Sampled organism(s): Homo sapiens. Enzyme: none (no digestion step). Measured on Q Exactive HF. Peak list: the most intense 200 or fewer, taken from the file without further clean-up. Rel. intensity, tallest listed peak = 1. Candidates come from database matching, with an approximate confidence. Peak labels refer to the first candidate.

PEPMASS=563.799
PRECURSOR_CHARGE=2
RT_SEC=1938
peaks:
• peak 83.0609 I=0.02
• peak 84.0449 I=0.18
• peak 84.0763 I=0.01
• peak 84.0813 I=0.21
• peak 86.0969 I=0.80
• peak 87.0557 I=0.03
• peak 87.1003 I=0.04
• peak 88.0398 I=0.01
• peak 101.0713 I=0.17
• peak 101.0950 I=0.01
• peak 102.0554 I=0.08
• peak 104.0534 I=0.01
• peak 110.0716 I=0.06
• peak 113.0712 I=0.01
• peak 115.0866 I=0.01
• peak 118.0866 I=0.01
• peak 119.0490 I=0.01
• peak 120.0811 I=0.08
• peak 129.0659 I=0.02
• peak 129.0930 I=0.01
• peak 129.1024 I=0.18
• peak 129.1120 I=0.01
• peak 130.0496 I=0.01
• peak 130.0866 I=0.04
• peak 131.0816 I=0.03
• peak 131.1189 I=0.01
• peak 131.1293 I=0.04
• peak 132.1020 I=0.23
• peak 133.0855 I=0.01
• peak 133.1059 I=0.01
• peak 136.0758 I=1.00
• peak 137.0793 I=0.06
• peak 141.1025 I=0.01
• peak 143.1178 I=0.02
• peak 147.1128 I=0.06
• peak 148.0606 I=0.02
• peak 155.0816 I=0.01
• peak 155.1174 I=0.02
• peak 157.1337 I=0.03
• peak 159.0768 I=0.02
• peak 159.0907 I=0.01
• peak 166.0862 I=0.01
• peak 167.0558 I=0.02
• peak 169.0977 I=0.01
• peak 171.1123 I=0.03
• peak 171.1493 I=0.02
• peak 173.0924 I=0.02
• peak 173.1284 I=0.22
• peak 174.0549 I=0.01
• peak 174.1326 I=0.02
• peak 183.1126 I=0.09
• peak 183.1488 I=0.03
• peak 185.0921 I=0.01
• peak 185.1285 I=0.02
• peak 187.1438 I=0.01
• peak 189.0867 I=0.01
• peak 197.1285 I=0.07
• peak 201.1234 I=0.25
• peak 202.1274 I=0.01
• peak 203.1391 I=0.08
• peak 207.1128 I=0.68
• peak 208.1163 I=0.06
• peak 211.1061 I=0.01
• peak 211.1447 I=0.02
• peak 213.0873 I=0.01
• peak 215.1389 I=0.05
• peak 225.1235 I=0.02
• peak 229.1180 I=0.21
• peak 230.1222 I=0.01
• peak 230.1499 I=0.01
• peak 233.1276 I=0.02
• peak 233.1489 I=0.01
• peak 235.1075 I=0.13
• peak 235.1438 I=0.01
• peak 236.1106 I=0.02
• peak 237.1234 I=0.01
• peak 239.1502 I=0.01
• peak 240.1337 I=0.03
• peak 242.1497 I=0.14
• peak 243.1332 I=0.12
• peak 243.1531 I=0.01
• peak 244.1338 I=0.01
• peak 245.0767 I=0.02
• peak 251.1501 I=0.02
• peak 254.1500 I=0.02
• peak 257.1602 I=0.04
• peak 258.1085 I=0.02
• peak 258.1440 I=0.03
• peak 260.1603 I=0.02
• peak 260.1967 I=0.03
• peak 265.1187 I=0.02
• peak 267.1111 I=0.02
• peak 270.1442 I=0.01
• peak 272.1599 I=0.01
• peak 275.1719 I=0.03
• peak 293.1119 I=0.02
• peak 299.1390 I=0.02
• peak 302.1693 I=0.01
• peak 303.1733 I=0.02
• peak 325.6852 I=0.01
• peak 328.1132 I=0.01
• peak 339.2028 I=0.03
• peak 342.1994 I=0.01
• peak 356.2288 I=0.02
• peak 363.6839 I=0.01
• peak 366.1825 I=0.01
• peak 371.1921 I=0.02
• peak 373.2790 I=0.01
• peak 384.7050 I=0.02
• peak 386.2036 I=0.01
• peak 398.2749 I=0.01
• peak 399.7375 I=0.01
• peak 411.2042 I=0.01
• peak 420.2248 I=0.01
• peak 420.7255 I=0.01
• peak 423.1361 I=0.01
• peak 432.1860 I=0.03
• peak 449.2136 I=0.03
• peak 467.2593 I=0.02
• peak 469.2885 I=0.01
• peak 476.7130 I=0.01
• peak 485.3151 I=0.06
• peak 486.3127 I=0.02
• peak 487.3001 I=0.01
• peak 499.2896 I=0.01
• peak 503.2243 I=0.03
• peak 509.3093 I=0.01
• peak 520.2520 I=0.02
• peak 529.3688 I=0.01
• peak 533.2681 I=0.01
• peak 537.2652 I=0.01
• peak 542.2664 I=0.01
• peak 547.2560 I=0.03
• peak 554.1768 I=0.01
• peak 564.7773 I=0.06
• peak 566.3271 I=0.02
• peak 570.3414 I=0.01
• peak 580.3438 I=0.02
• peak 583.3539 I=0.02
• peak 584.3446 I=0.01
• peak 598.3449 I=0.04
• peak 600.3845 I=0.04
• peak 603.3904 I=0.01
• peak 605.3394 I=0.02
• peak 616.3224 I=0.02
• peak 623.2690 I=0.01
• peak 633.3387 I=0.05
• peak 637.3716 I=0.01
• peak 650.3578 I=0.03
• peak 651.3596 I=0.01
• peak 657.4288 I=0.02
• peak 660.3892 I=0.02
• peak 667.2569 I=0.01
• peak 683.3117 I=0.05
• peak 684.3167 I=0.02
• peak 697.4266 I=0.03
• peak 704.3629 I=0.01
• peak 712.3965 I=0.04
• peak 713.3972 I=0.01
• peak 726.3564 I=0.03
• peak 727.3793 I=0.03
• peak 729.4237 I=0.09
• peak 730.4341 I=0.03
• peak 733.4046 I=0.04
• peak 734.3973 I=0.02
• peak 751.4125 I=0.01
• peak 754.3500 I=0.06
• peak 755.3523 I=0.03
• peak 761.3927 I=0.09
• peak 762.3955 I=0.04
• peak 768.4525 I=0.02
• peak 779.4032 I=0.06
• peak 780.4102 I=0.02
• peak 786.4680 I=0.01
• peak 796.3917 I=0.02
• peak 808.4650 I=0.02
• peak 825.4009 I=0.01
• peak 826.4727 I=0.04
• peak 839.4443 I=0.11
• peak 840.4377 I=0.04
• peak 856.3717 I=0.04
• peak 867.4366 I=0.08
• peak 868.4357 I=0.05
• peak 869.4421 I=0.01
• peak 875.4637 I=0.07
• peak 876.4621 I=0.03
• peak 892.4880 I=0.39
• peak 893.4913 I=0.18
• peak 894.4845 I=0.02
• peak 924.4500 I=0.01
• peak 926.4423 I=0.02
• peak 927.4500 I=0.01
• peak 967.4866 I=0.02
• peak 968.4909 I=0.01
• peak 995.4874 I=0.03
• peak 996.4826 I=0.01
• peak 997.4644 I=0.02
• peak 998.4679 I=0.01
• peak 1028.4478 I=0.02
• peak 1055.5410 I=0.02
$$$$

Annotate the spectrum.
  132.10 y1 +L
  260.16 y2 +Q
  600.38 y5 +RAL
  729.42 y6 +E
  892.49 y7 +Y
  1055.54 y8 +Y
  235.11 b2 +AY
  683.31 b5 +YER
  754.35 b6 +A
  867.44 b7 +L
  995.49 b8 +Q
  242.15 y2-H2O
  243.13 y2-NH3
  583.35 y5-NH3
  712.40 y6-NH3
  875.46 y7-NH3
  207.11 a2
  726.36 a6
  839.44 a7
  157.13 int AL-CO
  185.13 int AL
  265.12 int YE-CO
  293.11 int YE
  449.21 int YER
  469.29 int RALQ
  520.25 int YERA
  84.04 imm. E-H2O
  86.10 imm. L/I
  101.07 imm. Q
  102.06 imm. E
  129.11 imm. R
  136.08 imm. Y
  87.10 imm. L/I M+1
  133.11 y1 M+1
  137.08 imm. Y M+1
  208.12 a2 M+1
  236.11 b2 M+1
  243.15 y2-H2O M+1
  244.13 y2-NH3 M+1
  684.32 b5 M+1
  713.40 y6-NH3 M+1
  755.35 b6 M+1
  868.44 b7 M+1
  869.44 b7 M+2
  876.46 y7-NH3 M+1
  893.49 y7 M+1
  996.48 b8 M+1

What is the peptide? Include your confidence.
AYYERALQL, probability 99%